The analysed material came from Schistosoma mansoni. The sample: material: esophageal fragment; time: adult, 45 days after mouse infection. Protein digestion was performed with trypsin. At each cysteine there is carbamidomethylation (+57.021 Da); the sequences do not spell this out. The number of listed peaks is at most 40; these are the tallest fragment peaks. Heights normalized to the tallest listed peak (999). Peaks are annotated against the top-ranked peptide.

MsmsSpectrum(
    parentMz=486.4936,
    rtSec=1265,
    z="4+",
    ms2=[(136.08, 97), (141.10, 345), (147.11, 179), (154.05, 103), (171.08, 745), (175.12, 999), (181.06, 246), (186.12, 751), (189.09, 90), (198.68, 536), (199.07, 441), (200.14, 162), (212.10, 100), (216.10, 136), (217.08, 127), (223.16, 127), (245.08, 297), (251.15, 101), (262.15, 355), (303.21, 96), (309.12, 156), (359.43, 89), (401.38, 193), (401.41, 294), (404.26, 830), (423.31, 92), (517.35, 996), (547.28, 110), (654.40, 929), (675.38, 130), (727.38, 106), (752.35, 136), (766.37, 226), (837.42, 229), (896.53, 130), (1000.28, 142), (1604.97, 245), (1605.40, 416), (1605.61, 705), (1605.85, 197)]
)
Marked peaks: y1 +R at 175.12, y2 +K at 303.21, y3 +T at 404.26, y4 +I at 517.35, y5 +H at 654.40, y7 +EI at 896.53, b2 +ES at 217.08, b2-H2O at 199.07, a2 at 189.09
Top hit: ESQDEAKGSDEIHITKR
Confidence in the match: highly likely, 90%
Other possibilities: none found
Calculated monoisotopic mass: 1941.9392 Da; Mass error: +3.1 ppm; Explained intensity: 37%; Bonds covered: 7 of 16; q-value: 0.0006; From protein: 14-3-3 epsilon 2 (Q95W36); Order not fixed by the main ion series: E1-S2, Q3-D10, E11-I12